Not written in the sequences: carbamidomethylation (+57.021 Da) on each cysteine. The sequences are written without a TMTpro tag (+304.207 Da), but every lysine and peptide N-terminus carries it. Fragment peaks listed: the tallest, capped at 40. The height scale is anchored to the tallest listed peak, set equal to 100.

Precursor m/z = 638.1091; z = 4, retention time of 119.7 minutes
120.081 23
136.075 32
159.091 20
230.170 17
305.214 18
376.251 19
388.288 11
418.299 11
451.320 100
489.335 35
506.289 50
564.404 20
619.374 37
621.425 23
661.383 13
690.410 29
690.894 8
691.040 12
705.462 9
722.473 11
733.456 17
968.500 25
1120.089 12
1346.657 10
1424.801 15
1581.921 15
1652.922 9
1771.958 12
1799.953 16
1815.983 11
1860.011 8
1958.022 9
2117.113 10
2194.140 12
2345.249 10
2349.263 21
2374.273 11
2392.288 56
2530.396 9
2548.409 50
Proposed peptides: not identified
Neutral mass: 2548.407 Da

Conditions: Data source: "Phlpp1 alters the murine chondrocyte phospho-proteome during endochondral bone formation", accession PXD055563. The sample comes from Mus musculus. The sample: material: chondrocytes; extract: total protein (unenriched); fraction: 05. The peptides come from proteins digested with trypsin. The instrument was Orbitrap Fusion Lumos.